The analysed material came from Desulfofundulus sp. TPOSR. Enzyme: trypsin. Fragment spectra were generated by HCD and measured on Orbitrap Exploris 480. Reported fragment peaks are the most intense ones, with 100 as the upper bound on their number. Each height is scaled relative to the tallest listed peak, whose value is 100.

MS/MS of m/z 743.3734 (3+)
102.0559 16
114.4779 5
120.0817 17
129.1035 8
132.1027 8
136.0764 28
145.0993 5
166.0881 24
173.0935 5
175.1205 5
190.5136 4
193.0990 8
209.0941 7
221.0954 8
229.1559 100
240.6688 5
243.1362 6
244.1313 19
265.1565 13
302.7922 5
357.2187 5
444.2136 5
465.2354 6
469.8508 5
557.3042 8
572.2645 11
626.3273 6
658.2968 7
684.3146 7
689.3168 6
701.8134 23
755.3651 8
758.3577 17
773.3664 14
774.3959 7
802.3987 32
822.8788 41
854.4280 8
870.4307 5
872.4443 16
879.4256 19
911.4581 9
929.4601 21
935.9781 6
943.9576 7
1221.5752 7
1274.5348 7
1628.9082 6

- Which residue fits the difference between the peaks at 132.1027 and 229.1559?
  That is a gap of 97.0532, so it matches proline (P) (residue mass 97.0528).

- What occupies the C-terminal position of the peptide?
  Leucine or isoleucine (L/I)

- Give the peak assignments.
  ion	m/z
y1 +L	132.1027
y2 +P	229.1559
b7	689.3168
b8 +L	802.3987
b11²⁺ +PED	572.2645
b13²⁺ +MQ	701.8134
b14²⁺ +L	758.3577
b15²⁺ +E	822.8788
b16²⁺ +L	879.4256
internal LE	243.1362
imm E	102.0559

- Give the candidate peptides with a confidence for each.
  SHHNVGGLPEDMQLELIEPL
Assignment confidence: 99%

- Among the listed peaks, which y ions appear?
  y1 and y2.

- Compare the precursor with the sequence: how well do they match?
  m/z (calc) = 743.3720; error = +1.8 ppm.

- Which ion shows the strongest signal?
  The signal at m/z 229.1559 corresponds to y2, namely the last 2 residues (PL), charge 1+.